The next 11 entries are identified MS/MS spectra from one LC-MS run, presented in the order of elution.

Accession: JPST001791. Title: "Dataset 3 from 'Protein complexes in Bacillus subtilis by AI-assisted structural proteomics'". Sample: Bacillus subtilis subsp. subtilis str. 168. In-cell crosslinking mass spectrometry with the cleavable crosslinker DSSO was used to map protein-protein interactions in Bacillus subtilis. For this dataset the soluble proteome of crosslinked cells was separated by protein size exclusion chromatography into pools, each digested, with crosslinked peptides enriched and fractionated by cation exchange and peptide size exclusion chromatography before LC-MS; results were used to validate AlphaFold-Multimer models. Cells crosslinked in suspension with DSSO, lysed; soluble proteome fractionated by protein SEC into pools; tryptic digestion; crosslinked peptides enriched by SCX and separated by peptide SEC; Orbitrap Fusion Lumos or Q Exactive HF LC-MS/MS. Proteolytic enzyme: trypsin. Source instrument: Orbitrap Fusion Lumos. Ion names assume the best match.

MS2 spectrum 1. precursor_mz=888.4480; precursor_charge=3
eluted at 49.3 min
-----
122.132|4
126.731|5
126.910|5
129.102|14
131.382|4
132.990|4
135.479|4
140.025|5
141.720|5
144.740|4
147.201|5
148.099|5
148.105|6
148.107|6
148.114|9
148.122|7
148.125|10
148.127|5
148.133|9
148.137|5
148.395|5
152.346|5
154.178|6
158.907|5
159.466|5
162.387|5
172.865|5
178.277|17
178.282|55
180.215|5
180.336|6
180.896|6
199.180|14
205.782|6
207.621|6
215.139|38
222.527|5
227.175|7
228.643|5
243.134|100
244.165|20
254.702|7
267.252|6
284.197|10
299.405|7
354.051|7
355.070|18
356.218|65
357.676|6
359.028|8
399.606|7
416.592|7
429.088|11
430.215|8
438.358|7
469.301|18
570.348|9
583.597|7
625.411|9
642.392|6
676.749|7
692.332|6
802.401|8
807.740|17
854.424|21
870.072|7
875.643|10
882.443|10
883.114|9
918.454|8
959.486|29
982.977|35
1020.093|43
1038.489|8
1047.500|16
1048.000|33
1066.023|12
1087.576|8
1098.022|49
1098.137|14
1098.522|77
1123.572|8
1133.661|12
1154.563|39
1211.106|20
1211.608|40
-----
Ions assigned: 244.165 y2, 959.486 y8, 1087.576 y9, 854.424 y14 2+, 918.454 y15 2+, 982.977 y16 2+, 1047.500 y17 2+, 1098.022 y18 2+, 1154.563 y19 2+, 1211.106 y20 2+, 807.740 y20 3+, 243.134 b2, 356.218 b3, 469.301 b4, 570.348 b5, 129.102 y1-H2O, 1038.489 y17-H2O 2+, 1066.023 y18-CH4SO 2+, 215.139 a2, 882.443 p-H2O 3+, 199.180 int. LL-CO, 227.175 int. LL, 1048.000 y17 2+ 13C, 1098.522 y18 2+ 13C, 1211.608 y20 2+ 13C
Assignment: LELLTEEQFNEMVKPEDM(ox)VKPK
Match confidence: very likely, 90%
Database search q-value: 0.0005 | From protein: Fumarate hydratase class II (fumC, P07343) | Precursor neutral mass: 2662.322 Da | Stretches of unproven order: L1-E2, F9-V13, P15-K20, P21-K22

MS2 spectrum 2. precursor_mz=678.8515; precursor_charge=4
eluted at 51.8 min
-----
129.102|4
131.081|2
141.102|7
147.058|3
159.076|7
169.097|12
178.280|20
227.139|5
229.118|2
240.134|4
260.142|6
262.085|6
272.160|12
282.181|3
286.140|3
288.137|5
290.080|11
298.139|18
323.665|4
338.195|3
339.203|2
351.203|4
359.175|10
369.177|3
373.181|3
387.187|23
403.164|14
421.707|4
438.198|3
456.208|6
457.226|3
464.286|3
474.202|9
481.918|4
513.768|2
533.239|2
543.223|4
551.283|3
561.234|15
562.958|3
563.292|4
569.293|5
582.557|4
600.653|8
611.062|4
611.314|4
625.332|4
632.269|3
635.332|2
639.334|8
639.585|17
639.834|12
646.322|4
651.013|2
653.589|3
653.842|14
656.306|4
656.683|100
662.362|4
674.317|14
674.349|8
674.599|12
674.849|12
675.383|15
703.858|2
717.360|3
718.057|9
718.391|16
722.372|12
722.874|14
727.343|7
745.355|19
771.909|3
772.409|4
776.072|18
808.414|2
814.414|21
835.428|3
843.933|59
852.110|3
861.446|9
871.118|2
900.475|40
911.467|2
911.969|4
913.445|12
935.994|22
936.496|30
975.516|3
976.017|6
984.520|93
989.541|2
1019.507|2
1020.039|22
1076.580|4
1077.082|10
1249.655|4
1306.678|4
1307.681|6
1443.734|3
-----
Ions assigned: 351.203 y3, 464.286 y4, 675.383 y6, 338.195 y6 2+, 861.446 y8, 989.541 y9, 1249.655 y11, 625.332 y11 2+, 1306.678 y12, 653.842 y12 2+, 1443.734 y13, 722.372 y13 2+, 481.918 y13 3+, 771.909 y14 2+, 843.933 y16 2+, 562.958 y16 3+, 900.475 y17 2+, 600.653 y17 3+, 935.994 y18 2+, 984.520 y19 2+, 656.683 y19 3+, 1020.039 y20 2+, 1076.580 y21 2+, 718.057 y21 3+, 776.072 y22 3+, 814.414 y23 3+, 611.062 y23 4+, 852.110 y24 3+, 639.334 y24 4+, 871.118 y25 3+, 653.589 y25 4+, 159.076 b2, 272.160 b3, 387.187 b4, 561.234 b5, 674.317 b6, 745.355 b7, 913.445 b9, 703.858 b14 2+, 1019.507 b20 2+, 129.102 y1-H2O, 835.428 y16-NH3 2+, 975.516 y19-H2O 2+, 369.177 b4-H2O, 543.223 b5-H2O, 656.306 b6-H2O, 727.343 b7-H2O, 131.081 a2, 533.239 a5, 646.322 a6, 717.360 a7, 674.349 p-H2O 4+, 674.599 p-NH3 4+, 141.102 int. AP-CO, 169.097 int. AP, 229.118 int. ID, 240.134 int. APA, 260.142 int. C[+71.0371]L-CO, 262.085 int. DC[+71.0371]-CO, 282.181 int. LAP, 286.140 int. GID, 288.137 int. C[+71.0371]L, 290.080 int. DC[+71.0371], 339.203 int. PALG, 359.175 int. C[+71.0371]LA, 403.164 int. IDC[+71.0371], 474.202 int. DC[+71.0371]LA, 563.292 y16 3+ 13C, 611.314 y23 4+ 13C, 639.585 y24 4+ 13C, 639.834 y24 4+ 13C2, 674.849 p-NH3 4+ 13C, 718.391 y21 3+ 13C, 722.874 y13 2+ 13C, 772.409 y14 2+ 13C, 936.496 y18 2+ 13C, 976.017 y19-H2O 2+ 13C, 1077.082 y21 2+ 13C, 1307.681 y12 13C
Assignment: TGIDC[+71.0371]LAPALGSVHGPYKGEPNLGFK
Match confidence: very likely, 90%
From protein: Probable fructose-bisphosphate aldolase (fbaA, P13243) | Precursor neutral mass: 2711.377 Da

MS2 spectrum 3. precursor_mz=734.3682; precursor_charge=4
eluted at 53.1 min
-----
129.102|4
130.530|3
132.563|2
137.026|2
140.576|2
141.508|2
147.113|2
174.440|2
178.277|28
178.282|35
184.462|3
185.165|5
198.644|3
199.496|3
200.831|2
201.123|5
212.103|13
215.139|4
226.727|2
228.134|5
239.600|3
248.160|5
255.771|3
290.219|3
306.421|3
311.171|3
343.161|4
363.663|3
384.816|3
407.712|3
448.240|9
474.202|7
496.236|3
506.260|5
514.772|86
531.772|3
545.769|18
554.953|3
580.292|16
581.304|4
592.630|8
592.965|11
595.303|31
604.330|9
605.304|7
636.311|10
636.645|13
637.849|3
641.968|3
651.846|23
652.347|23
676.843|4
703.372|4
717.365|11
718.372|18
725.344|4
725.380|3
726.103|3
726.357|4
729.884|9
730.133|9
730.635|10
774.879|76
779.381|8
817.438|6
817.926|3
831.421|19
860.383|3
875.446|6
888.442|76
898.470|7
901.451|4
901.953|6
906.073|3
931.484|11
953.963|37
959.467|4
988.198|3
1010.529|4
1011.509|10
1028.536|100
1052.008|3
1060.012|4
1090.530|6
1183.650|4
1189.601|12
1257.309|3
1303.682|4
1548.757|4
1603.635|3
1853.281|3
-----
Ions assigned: 147.113 y1, 248.160 y2, 448.240 y4, 604.330 y6, 718.372 y7, 817.438 y8, 931.484 y9, 1028.536 y10, 514.772 y10 2+, 580.292 y11 2+, 779.381 b6, 496.236 b8 2+, 1090.530 b9, 545.769 b9 2+, 1189.601 b10, 595.303 b10 2+, 651.846 b11 2+, 717.365 b12 2+, 1548.757 b13, 774.879 b13 2+, 831.421 b14 2+, 888.442 b15 2+, 592.630 b15 3+, 953.963 b16 2+, 636.311 b16 3+, 129.102 y1-H2O, 1010.529 y10-H2O, 1011.509 y10-NH3, 506.260 y10-NH3 2+, 185.165 a2, 212.103 int. PN, 228.134 int. IN, 311.171 int. PNV, 343.161 int. DIN, 474.202 int. MDIN, 581.304 int. PNVNGV, 592.965 b15 3+ 13C, 636.645 b16 3+ 13C, 652.347 b11 2+ 13C
Assignment: IVEHYHPDVVIMDINMPNVNGVEATK
Match confidence: near certain, 99%
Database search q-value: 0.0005 | From protein: Transcriptional regulatory protein DegU (degU, P13800) | Precursor neutral mass: 2933.444 Da | Stretches of unproven order: I1-H6, P7-D8, G21-V22, E23-A24

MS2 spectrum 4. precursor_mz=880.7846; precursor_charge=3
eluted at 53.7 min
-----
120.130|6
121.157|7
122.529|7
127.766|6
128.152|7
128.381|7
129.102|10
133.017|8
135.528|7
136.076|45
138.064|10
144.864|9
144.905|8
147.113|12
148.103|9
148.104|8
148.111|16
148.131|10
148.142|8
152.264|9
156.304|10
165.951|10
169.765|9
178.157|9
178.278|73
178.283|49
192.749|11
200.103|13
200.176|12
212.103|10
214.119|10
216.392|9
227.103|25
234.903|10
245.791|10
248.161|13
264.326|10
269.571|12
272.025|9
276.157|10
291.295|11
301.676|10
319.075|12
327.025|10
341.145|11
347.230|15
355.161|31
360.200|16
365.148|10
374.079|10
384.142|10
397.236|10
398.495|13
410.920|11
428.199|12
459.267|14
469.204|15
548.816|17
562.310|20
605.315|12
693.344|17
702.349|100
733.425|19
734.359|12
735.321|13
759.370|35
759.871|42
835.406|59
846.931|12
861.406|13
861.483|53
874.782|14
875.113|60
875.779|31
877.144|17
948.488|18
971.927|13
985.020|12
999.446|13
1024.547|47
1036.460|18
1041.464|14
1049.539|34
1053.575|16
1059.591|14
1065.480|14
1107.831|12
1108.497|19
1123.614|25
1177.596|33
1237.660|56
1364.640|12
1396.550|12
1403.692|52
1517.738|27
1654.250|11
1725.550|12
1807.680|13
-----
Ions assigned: 147.113 y1, 248.161 y2, 347.230 y3, 605.315 y5, 734.359 y6, 835.406 y7, 948.488 y8, 1049.539 y9, 1177.596 y10, 1403.692 y12, 702.349 y12 2+, 1517.738 y13, 759.370 y13 2+, 733.425 b7, 861.483 b8, 1024.547 b9, 1123.614 b10, 562.310 b10 2+, 1237.660 b11, 846.931 b15 2+, 129.102 y1-H2O, 693.344 y12-H2O 2+, 874.782 p-H2O 3+, 875.113 p-NH3 3+, 212.103 int. NP, 214.119 int. VN, 227.103 int. PE, 341.145 int. NPE, 355.161 int. PEQ, 469.204 int. NPEQ, 136.076 immonium Y, 759.871 y13 2+ 13C
Assignment: KSVAFSLQYVNPEQTLTEEEVTK
Match confidence: near certain, 99%
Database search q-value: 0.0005 | From protein: Phenylalanine--tRNA ligase beta subunit (pheT, P17922) | Precursor neutral mass: 2639.332 Da | Stretches of unproven order: K1-L7, P12-E13

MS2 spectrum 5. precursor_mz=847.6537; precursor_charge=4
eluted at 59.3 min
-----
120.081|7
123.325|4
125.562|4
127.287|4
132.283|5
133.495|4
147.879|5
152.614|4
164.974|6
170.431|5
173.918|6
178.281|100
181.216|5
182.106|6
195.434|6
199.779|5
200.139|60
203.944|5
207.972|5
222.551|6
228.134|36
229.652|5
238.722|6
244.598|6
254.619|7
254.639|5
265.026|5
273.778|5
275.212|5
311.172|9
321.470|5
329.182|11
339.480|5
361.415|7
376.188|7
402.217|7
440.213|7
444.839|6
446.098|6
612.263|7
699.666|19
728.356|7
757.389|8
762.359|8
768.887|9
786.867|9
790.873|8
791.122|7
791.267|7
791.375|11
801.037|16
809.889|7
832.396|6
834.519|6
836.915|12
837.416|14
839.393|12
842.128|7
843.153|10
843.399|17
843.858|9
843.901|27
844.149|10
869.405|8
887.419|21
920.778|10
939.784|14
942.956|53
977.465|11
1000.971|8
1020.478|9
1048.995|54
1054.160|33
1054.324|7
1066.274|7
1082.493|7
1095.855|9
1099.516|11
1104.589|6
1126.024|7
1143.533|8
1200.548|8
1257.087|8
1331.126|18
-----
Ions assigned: 836.915 y14 2+, 942.956 y16 2+, 1048.995 y18 2+, 699.666 y18 3+, 1099.516 y19 2+, 762.359 y20 3+, 1200.548 y21 2+, 1257.087 y22 2+, 887.419 y23 3+, 977.465 y26 3+, 1020.478 y27 3+, 1054.160 y28 3+, 790.873 y28 4+, 228.134 b2, 329.182 b3, 728.356 b7, 311.172 b3-H2O, 440.213 b4-H2O, 612.263 b6-NH3, 200.139 a2, 843.153 p-H2O 4+, 843.399 p-NH3 4+, 376.188 int. FID, 120.081 immonium F, 791.122 y28 4+ 13C, 791.375 y28 4+ 13C2, 837.416 y14 2+ 13C
Assignment: NLTENGVFIDSTPDPDHFDSVRPDLAQMTR
Match confidence: very likely, 90%
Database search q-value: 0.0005 | From protein: HTH-type transcriptional regulator GanR (ganR, O07008) | Precursor neutral mass: 3386.586 Da | Stretches of unproven order: N1-L2, N5-V7, P13-D14, P15-D16, H17-R30

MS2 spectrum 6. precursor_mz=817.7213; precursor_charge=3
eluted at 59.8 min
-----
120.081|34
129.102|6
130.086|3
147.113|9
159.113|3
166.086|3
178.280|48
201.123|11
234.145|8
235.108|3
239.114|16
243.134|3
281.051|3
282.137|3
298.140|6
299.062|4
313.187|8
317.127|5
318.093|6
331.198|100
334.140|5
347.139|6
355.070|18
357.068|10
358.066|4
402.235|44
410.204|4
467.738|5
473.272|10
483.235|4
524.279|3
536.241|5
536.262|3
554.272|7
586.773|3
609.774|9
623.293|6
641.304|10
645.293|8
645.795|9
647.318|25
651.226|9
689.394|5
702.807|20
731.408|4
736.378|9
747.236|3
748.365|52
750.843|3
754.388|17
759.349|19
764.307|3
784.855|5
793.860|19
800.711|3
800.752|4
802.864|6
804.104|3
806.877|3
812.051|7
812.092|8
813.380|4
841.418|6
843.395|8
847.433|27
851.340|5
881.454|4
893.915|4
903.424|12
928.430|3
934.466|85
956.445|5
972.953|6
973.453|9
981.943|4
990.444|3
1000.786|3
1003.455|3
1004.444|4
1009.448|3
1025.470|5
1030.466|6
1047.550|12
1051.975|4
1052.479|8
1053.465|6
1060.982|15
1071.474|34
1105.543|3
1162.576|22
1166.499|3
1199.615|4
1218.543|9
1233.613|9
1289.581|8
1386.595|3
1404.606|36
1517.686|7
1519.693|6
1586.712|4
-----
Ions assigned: 147.113 y1, 234.145 y2, 331.198 y3, 402.235 y4, 473.272 y5, 647.318 y6, 748.365 y7, 847.433 y8, 934.466 y9, 467.738 y9 2+, 1047.550 y10, 524.279 y10 2+, 1162.576 y11, 1233.613 y12, 239.114 b2, 483.235 b4, 554.272 b5, 641.304 b6, 754.388 b7, 841.418 b8, 956.445 b9, 1071.474 b10, 536.241 b10 2+, 1218.543 b11, 609.774 b11 2+, 1289.581 b12, 645.293 b12 2+, 1404.606 b13, 702.807 b13 2+, 1517.686 b14, 759.349 b14 2+, 802.864 b15 2+, 1025.470 b19 2+, 1060.982 b20 2+, 129.102 y1-H2O, 130.086 y1-NH3, 313.187 y3-H2O, 536.262 b5-H2O, 623.293 b6-H2O, 736.378 b7-H2O, 1053.465 b10-H2O, 1386.595 b13-H2O, 1586.712 b15-H2O, 793.860 b15-H2O 2+, 843.395 b16-H2O 2+, 893.915 b17-H2O 2+, 1051.975 b20-H2O 2+, 812.051 p-NH3 3+, 201.123 int. SL, 317.127 int. C[+71.0371]AA, 318.093 int. SDD, 334.140 int. DFA, 347.139 int. TC[+71.0371]A, 120.081 immonium F, 645.795 b12 2+ 13C, 1052.479 b20-H2O 2+ 13C
Assignment: HTPFASLSDDFADISVTC[+71.0371]AAPSK
Match confidence: very likely, 90%
From protein: Cystathionine beta-lyase PatB (patB, Q08432) | Precursor neutral mass: 2450.142 Da

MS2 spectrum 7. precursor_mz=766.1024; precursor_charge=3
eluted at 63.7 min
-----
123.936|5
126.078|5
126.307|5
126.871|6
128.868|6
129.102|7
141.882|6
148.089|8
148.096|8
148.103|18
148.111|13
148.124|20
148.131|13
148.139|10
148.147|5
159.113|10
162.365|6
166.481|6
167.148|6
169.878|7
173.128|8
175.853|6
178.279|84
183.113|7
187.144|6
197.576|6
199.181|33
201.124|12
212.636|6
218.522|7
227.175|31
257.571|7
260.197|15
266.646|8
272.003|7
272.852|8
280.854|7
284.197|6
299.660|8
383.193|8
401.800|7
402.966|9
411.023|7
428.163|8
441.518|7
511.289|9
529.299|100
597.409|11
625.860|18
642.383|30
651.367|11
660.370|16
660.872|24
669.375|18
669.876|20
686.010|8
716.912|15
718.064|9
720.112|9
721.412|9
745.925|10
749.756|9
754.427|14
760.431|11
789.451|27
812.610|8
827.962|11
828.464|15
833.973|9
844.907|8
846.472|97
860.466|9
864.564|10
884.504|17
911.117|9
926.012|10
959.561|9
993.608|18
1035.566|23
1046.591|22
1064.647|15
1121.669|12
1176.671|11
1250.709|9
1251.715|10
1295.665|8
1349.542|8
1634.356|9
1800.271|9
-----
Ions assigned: 260.197 y2, 529.299 y5, 642.383 y6, 789.451 y7, 846.472 y8, 959.561 y9, 1046.591 y10, 1035.566 y20 2+, 227.175 b2, 597.409 b5, 864.564 b8, 993.608 b9, 1064.647 b10, 1121.669 b11, 1250.709 b12, 625.860 b12 2+, 669.375 b13 2+, 754.427 b15 2+, 827.962 b16 2+, 884.504 b17 2+, 129.102 y1-H2O, 511.289 y5-H2O, 828.464 y8-H2O, 660.370 b13-H2O 2+, 716.912 b14-H2O 2+, 199.181 a2, 760.431 p-NH3 3+, 173.128 int. SL-CO, 183.113 int. SL-H2O, 201.124 int. SL, 383.193 int. LPGD, 660.872 b13-H2O 2+ 13C, 669.876 b13 2+ 13C, 1251.715 b12 13C
Assignment: IILTRPAVEAGESLGFLPGDLK
Match confidence: near certain, 99%
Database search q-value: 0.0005 | From protein: PhoH-like protein (phoH, P46343) | Precursor neutral mass: 2295.285 Da | Stretches of unproven order: L3-R5, P6-V8, P18-D20, L21-K22

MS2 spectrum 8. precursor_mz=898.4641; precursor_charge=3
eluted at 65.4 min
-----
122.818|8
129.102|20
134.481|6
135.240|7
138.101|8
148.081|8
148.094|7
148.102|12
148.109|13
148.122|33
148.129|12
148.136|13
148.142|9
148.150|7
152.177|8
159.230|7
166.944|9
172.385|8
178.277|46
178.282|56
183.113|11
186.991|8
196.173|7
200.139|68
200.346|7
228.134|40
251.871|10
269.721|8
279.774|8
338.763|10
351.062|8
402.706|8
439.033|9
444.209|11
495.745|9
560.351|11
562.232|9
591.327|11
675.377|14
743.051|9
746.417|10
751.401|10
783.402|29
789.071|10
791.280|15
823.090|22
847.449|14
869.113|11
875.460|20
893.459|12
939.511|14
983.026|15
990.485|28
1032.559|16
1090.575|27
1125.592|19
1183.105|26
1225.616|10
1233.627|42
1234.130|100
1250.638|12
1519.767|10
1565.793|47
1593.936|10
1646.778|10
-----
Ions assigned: 560.351 y5, 675.377 y6, 746.417 y7, 875.460 y8, 990.485 y9, 495.745 y9 2+, 1250.638 y11, 1565.793 y14, 783.402 y14 2+, 847.449 y15 2+, 939.511 y17 2+, 983.026 y18 2+, 1032.559 y19 2+, 1125.592 y21 2+, 1183.105 y22 2+, 789.071 y22 3+, 1233.627 y23 2+, 228.134 b2, 444.209 b4, 129.102 y1-H2O, 200.139 a2, 1234.130 y23 2+ 13C
Assignment: NLTDADVSALKPFAFIDEADISGRK
Match confidence: near certain, 99%
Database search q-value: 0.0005 | From protein: Aminomethyltransferase (gcvT, P54378) | Precursor neutral mass: 2692.370 Da | Stretches of unproven order: N1-L2, A5-D6, A9-L10, P12-A14, F15-I16, I21-K25

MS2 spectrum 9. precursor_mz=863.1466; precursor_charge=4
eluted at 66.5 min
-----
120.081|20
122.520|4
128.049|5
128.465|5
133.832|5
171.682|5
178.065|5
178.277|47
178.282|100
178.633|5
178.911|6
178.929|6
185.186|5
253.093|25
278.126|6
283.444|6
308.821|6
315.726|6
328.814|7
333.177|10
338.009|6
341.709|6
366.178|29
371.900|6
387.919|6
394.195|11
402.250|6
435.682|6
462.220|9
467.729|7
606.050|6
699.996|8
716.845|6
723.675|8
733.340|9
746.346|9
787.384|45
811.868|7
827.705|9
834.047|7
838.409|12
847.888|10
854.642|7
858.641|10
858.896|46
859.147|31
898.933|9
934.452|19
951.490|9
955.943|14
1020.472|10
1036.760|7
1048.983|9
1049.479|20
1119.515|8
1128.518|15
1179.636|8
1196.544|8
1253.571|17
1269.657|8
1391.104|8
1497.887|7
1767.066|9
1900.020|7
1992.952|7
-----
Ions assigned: 333.177 y3, 462.220 y4, 787.384 y7, 394.195 y7 2+, 934.452 y8, 467.729 y8 2+, 1049.479 y9, 1196.544 y10, 1253.571 y11, 253.093 b2, 366.178 b3, 838.409 b7, 951.490 b8, 955.943 b16 2+, 858.641 p-H2O 4+, 858.896 p-NH3 4+, 120.081 immonium F, 859.147 p-NH3 4+ 13C
Assignment: DHLPVFELEQKENDTDQGTGFDFPDIEGEK
Match confidence: very likely, 90%
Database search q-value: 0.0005 | From protein: Putative sigma L-dependent transcriptional regulator YqiR (yqiR, P54529) | Precursor neutral mass: 3448.557 Da | Stretches of unproven order: D1-H2, P4-E7, E9-D16, Q17-T19, P24-I26, G28-K30

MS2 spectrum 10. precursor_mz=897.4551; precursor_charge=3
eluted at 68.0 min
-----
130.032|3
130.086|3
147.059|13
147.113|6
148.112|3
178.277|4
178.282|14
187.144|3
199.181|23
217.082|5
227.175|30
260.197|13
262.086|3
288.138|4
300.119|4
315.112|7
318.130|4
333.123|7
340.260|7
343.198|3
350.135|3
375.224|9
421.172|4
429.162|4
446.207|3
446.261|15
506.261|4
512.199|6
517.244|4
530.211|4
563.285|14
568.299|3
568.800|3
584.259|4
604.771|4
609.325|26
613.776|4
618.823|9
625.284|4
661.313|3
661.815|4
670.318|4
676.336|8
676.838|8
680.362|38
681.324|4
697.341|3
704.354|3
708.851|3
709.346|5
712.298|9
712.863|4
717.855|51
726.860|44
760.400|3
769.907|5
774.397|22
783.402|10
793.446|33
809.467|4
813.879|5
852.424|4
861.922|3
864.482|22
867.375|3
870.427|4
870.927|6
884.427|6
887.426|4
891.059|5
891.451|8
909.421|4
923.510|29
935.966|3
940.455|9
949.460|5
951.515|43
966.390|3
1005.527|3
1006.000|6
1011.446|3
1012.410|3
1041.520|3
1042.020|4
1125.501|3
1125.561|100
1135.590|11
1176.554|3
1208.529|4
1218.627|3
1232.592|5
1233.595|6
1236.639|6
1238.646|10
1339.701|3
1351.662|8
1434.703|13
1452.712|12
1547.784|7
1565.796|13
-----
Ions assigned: 147.113 y1, 260.197 y2, 375.224 y3, 446.261 y4, 609.325 y5, 680.362 y6, 793.446 y7, 864.482 y8, 951.515 y9, 1125.561 y10, 563.285 y10 2+, 1238.646 y11, 1339.701 y12, 884.427 y16 2+, 1232.592 y22 2+, 227.175 b2, 340.260 b3, 809.467 b7, 923.510 b8, 1135.590 b10, 568.299 b10 2+, 1236.639 b11, 618.823 b11 2+, 1351.662 b12, 676.336 b12 2+, 1452.712 b13, 726.860 b13 2+, 1565.796 b14, 783.402 b14 2+, 870.427 b15 2+, 949.460 b17 2+, 1006.000 b18 2+, 1041.520 b19 2+, 130.086 y1-NH3, 1218.627 b11-H2O, 1434.703 b13-H2O, 717.855 b13-H2O 2+, 1547.784 b14-H2O, 774.397 b14-H2O 2+, 940.455 b17-H2O 2+, 199.181 a2, 891.451 p-H2O 3+, 217.082 int. DT, 262.086 int. C[+71.0371]S, 288.138 int. IC[+71.0371], 300.119 int. TDT-H2O, 315.112 int. C[+71.0371]SA-H2O, 318.130 int. TDT, 333.123 int. C[+71.0371]SA, 343.198 int. SAIA, 350.135 int. YAD, 421.172 int. AYAD, 429.162 int. PDTD, 446.207 int. IC[+71.0371]SA, 530.211 int. PDTDT, 568.800 b10 2+ 13C, 676.838 b12 2+ 13C, 870.927 b15 2+ 13C, 1042.020 b19 2+ 13C
Assignment: ILIFGHQNPDTDTIC[+71.0371]SAIAYADLK
Match confidence: very likely, 90%
From protein: Manganese-dependent inorganic pyrophosphatase (ppaC, P37487) | Precursor neutral mass: 2689.343 Da

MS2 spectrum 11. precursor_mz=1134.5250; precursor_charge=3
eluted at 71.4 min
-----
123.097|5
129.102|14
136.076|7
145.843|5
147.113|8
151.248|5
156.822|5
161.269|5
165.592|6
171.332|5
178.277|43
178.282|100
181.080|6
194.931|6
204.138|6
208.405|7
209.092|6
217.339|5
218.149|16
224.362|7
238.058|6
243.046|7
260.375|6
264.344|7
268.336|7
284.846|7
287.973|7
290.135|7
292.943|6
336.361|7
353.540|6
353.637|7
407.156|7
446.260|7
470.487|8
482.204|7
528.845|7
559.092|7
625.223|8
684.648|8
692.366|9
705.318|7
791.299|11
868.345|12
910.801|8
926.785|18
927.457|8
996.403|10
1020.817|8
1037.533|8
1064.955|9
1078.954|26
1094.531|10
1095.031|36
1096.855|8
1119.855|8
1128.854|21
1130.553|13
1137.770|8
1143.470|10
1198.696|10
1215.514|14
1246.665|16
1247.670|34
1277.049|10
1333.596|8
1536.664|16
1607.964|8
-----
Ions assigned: 147.113 y1, 218.149 y2, 446.260 y4, 1246.665 y11, 692.366 y12 2+, 1094.531 y19 2+, 209.092 b2, 625.223 b5, 868.345 b7, 996.403 b8, 1143.470 b9, 129.102 y1-H2O, 1128.854 p-NH3 3+, 136.076 immonium Y
Assignment: (pyro)-QPDWDKDQFAPSVYDENHPIGEIYQDIAK
Match confidence: very likely, 90%
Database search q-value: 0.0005 | From protein: Iron-sulfur cluster carrier protein (salA, P50863) | Precursor neutral mass: 3400.553 Da | Stretches of unproven order: Q1-P2, D3-D5, K6-D7, P11-N17, P19-Q25, D26-I27